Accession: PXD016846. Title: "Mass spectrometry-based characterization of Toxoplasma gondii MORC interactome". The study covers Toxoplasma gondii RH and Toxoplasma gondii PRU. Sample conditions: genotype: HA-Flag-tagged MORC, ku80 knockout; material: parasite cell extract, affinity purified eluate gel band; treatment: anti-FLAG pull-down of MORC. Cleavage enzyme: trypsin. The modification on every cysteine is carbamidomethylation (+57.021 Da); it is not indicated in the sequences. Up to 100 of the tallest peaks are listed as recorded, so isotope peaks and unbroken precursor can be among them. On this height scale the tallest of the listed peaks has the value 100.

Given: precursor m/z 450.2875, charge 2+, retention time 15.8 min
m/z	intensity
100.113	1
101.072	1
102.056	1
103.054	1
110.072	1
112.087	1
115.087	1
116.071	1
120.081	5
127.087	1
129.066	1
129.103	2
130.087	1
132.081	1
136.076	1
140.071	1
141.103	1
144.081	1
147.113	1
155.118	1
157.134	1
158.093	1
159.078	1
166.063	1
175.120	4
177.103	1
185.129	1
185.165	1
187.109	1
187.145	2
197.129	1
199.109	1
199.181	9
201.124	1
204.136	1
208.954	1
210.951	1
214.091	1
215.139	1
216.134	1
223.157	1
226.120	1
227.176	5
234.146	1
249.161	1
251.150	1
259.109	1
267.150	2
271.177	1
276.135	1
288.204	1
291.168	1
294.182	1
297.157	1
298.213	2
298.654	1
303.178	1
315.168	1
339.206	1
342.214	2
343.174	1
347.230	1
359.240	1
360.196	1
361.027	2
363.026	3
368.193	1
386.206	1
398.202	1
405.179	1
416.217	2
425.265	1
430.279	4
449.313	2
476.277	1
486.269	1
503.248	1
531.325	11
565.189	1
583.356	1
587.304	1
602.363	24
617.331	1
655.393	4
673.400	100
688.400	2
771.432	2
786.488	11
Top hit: LLAATAALR
Chance of being right: 99%
Mods: none; Formula: C40H74N12O11; Matched intensity: 77%; Backbone bonds with an ion: 8 of 8; Source protein: AP2 domain transcription factor AP2VIII-4 (BN1205_020235, V5BLE9); Protein positions: 2971-2979; Protein's organism: Toxoplasma gondii; Residues the ladder does not order: none
Matched peaks: 112.087 R-NH3 immonium, 157.134 int(LA-CO), 158.093 y1-NH3, 175.120 y1, 185.129 int(LA), 199.181 a2, 227.176 b2, 271.177 y2-NH3, 288.204 y2, 298.213 b3, 315.168 int(AATA), 342.214 y3-NH3, 359.240 y3, 430.279 y4, 531.325 y5, 602.363 y6, 655.393 y7-H2O, 673.400 y7, 786.488 y8